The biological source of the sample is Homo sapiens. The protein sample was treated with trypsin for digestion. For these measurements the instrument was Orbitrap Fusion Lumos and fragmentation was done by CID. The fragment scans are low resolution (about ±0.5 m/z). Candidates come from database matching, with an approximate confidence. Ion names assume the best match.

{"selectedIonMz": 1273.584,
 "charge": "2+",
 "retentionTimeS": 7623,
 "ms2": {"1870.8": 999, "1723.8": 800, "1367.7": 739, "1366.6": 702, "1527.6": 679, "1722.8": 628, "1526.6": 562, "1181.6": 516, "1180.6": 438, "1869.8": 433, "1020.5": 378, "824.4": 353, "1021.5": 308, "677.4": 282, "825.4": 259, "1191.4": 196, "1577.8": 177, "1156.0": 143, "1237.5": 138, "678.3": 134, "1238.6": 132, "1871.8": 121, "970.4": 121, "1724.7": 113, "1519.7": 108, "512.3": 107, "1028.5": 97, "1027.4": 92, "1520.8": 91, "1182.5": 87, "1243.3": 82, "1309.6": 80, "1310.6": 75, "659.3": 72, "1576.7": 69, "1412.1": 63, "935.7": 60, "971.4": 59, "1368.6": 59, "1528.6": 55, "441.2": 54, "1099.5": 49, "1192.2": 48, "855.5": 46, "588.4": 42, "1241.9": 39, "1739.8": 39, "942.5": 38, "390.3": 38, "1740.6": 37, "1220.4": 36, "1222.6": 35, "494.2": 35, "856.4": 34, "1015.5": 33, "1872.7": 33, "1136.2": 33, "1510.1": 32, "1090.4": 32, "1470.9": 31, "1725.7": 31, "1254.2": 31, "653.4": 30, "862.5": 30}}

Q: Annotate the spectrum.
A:
677.4: y6
824.4: y7 +F
1020.5: y9 +PV
1180.6: y10 +C(+57.02)
1309.6: y11 +E
1519.7: y13 +PL
1576.7: y14 +G
1739.8: y15 +Y
390.3: b1 +(+229.16)-C(+57.02)
970.4: b5
1027.4: b6 +G
1237.5: b8 +PL
1366.6: b9 +E
1526.6: b10 +C(+57.02)
1722.8: b12 +PV
1869.8: b13 +F
659.3: y6-18
942.5: a5
678.3: y6+i
971.4: b5+i
1021.5: y9+i
1238.6: b8+i
1310.6: y11+i
1367.7: b9+i
1520.8: y13+i
1723.8: b12+i

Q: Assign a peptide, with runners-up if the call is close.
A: (+229.16)-C(+57.02)PC(+57.02)C(+57.02)YGPLEC(+57.02)PVFPTELAF
Assignment confidence: 99%
Close rivals: none in contention

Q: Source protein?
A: Collagen alpha-3(VI) chain (COL6A3, P12111), residues 2387 to 2405.

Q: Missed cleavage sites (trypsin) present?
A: Missed cleavages: none.

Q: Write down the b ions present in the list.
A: b1, b5, b6, b8, b9, b10, b12 and b13.